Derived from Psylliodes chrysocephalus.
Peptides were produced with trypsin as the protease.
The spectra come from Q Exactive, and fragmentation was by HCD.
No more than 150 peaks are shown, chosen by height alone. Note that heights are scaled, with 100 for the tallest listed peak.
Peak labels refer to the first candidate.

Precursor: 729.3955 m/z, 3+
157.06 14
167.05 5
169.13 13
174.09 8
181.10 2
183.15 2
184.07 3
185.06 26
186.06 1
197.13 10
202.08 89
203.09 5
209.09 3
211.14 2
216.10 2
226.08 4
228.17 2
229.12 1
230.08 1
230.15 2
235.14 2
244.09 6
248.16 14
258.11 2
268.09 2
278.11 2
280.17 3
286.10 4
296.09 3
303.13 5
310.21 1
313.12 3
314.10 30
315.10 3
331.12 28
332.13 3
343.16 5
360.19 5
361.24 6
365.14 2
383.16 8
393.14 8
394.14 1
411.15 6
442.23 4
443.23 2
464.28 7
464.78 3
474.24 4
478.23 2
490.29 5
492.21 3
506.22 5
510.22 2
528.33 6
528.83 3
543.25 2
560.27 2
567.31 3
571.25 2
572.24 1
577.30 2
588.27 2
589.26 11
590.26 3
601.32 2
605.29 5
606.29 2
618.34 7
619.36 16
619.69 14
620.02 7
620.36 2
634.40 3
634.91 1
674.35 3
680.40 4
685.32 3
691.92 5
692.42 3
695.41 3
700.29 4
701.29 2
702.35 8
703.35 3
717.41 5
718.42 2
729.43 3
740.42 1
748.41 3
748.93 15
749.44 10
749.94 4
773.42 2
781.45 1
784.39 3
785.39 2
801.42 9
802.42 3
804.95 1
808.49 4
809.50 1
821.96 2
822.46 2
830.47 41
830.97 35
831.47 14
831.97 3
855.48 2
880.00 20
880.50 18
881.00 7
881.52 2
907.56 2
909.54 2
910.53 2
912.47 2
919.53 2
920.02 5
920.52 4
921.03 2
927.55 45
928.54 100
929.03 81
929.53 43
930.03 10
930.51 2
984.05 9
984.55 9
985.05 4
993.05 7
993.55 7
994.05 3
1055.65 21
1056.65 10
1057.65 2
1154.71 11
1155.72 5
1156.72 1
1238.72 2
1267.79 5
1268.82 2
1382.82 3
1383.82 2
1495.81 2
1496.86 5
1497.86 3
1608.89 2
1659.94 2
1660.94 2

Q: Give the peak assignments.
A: 248.16 y2 | 361.24 y3 | 490.29 y4 | 618.34 y5 | 717.41 y6 | 927.55 y8 | 464.28 y8++ | 1055.65 y9 | 528.33 y9++ | 1154.71 y10 | 1267.79 y11 | 634.40 y11++ | 1382.82 y12 | 691.92 y12++ | 1496.86 y13 | 748.93 y13++ | 1659.94 y14 | 830.47 y14++ | 880.00 y15++ | 928.54 y16++ | 619.36 y16+++ | 993.05 y17++ | 202.08 b2 | 331.12 b3 | 230.15 y2-H2O | 601.32 y5-NH3 | 909.54 y8-H2O | 740.42 y13-NH3++ | 821.96 y14-NH3++ | 919.53 y16-H2O++ | 920.02 y16-NH3++ | 984.05 y17-H2O++ | 184.07 b2-H2O | 185.06 b2-NH3 | 313.12 b3-H2O | 314.10 b3-NH3 | 411.15 b4-NH3 | 510.22 b5-NH3 | 174.09 a2 | 303.13 a3 | 169.13 int(PV-CO) | 183.15 int(PL-CO) | 197.13 int(PV) | 211.14 int(PL) | 216.10 int(NE-CO) | 226.08 int(NE-H2O) | 228.17 int(VK) | 229.12 int(DL) | 230.08 int(ND) | 244.09 int(NE) | 258.11 int(QE) | 278.11 int(YN) | 310.21 int(PLV) | 343.16 int(NDL) | 360.19 int(PVY) | 393.14 int(YND) | 442.23 int(NDLV) | 474.24 int(PVYN) | 492.21 int(VYND) | 506.22 int(YNDL) | 567.31 int(PLVQE) | 589.26 int(PVYND) | 680.40 int(PLVQEI) | 702.35 int(PVYNDL) | 186.06 b2-NH3 isotope | 203.09 b2 isotope | 315.10 b3-NH3 isotope | 332.13 b3 isotope | 394.14 int(YND) isotope | 443.23 int(NDLV) isotope | 464.78 y8++ isotope | 528.83 y9++ isotope | 590.26 int(PVYND) isotope | 619.69 y16+++ isotope | 620.02 y16+++ 2nd isotope | 620.36 y16+++ 3rd isotope | 634.91 y11++ isotope | 692.42 y12++ isotope | 703.35 int(PVYNDL) isotope | 718.42 y6 isotope | 749.44 y13++ isotope | 749.94 y13++ 2nd isotope | 822.46 y14-NH3++ isotope | 830.97 y14++ isotope | 831.47 y14++ 2nd isotope | 831.97 y14++ 3rd isotope | 880.50 y15++ isotope | 881.00 y15++ 2nd isotope | 920.52 y16-NH3++ isotope | 921.03 y16-NH3++ 2nd isotope | 929.03 y16++ isotope | 929.53 y16++ 2nd isotope | 930.03 y16++ 3rd isotope | 984.55 y17-H2O++ isotope | 985.05 y17-H2O++ 2nd isotope | 993.55 y17++ isotope | 994.05 y17++ 2nd isotope | 1056.65 y9 isotope | 1057.65 y9 2nd isotope | 1155.72 y10 isotope | 1156.72 y10 2nd isotope | 1383.82 y12 isotope | 1497.86 y13 isotope | 1660.94 y14 isotope

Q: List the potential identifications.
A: SNEPVYNDLVKPLVQEITK, 0.99